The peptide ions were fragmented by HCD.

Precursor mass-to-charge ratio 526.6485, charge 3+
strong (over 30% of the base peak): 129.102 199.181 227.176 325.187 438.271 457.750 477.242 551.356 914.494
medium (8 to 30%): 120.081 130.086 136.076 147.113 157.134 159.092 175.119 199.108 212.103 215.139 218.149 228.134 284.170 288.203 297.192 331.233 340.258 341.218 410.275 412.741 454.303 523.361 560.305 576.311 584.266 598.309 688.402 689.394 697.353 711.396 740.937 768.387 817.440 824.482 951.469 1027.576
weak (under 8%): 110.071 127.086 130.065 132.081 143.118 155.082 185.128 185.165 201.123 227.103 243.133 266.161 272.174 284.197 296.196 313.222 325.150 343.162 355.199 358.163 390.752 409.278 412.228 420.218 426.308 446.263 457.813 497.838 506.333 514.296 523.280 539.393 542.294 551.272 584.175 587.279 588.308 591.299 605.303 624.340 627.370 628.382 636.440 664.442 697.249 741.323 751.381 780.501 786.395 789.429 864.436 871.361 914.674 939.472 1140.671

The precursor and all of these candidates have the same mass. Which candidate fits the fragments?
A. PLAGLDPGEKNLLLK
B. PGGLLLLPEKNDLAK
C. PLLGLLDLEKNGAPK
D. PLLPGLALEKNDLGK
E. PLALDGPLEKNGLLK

Result: B, PGGLLLLPEKNDLAK.

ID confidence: 99%
Marked peaks: y8 (914.494) | b5 (438.271) | y8++ (457.750) | b6 (551.356) | internal-LL-CO (199.181) | b4 (325.187) | internal-LL (227.176) | y1-H2O (129.102) | a6 (523.361) | y1 (147.113) | a5 (410.275) | a4 (297.192) | b3 (212.103) | y6 (688.402) | internal-LA-CO (157.134) | y1-NH3 (130.086) | y7 (817.440) | internal-LLL (340.258) | internal-PEKNDL (697.353) | internal-GGL (228.134) | y9 (1027.576) | y5 (560.305) | y14++ (740.937) | internal-PEKND (584.266) | internal-GGLL (341.218) | y2 (218.149) | internal-PE-CO (199.108) | y3 (331.233) | b2 (155.082) | internal-GLL (284.197) | y2-NH3 (201.123) | b7 (664.442) | internal-PEK (355.199) | internal-PE (227.103) | internal-LA (185.128) | internal-NDL (343.162) | a7 (636.440) | y5-H2O (542.294) | y11++ (627.370) | y3-H2O (313.222) | y9++ (514.296) | y10 (1140.671) | a2 (127.086) | y4 (446.263)